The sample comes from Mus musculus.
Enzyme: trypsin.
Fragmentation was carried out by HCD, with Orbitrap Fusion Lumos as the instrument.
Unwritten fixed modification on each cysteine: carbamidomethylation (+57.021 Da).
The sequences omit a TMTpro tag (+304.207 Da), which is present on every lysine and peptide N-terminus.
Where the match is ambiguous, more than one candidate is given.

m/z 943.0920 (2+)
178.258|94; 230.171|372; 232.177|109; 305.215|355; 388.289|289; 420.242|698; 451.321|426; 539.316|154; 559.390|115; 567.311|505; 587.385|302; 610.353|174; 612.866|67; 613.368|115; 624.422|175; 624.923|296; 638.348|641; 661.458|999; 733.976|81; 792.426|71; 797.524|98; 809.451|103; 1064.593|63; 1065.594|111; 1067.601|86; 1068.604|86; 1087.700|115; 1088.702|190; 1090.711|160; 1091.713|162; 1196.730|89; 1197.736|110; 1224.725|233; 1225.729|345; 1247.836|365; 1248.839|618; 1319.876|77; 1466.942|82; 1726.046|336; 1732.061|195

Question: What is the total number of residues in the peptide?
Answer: Residue count: 9.

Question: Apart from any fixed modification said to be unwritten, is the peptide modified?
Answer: No, nothing to report.

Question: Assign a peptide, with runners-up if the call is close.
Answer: DFAPGKPLK (prob. 99%)

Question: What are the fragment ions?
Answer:
451.32 y1
661.46 y3
1247.84 y6
624.42 y6++
420.24 b1
567.31 b2
638.35 b3
792.43 b5
1224.73 b6
612.87 b6++
539.32 a2
610.35 a3
1196.73 a6
587.39 int(PGK)
797.52 int(PGKPL)
305.22 intact tag
1197.74 a6 iso1
1225.73 b6 iso1

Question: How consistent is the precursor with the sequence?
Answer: Theoretical m/z = 943.0900, thus error = +2.1 ppm.